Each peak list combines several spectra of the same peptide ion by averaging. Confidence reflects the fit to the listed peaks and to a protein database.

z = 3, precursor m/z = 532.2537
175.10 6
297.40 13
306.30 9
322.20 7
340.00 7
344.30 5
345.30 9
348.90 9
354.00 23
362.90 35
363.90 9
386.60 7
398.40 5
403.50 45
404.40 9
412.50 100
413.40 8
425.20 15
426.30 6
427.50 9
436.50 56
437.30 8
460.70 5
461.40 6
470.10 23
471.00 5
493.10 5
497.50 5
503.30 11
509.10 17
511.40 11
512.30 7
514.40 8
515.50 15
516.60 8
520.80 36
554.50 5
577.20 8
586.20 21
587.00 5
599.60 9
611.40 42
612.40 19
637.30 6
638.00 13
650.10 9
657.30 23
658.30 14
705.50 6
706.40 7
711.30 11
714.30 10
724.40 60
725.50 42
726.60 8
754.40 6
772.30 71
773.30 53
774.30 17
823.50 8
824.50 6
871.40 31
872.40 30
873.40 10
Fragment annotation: y1 = 175.10, y2 = 322.20, y3 = 425.20, y5 = 657.30, y6 = 772.30, y7 = 871.40, y7²⁺ = 436.50, b6 = 611.40, b6²⁺ = 306.30, b7 = 724.40, b7²⁺ = 362.90, b8 = 823.50, b8²⁺ = 412.50, b9²⁺ = 470.10, b12²⁺ = 637.30, b7-H2O = 706.40, b8-H2O²⁺ = 403.50, y3 M+1 = 426.30, b6 M+1 = 612.40
Leading candidate: RAPQTGIVDECCFR
P(correct): 0.99
Modified residues: none | Calculated mass: 1593.7392 Da | Taxon: Homo sapiens

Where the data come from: The sample was prepared from Homo sapiens. Ion dissociation was performed by CID. Fragment masses are of low resolution, good to about 0.5 m/z.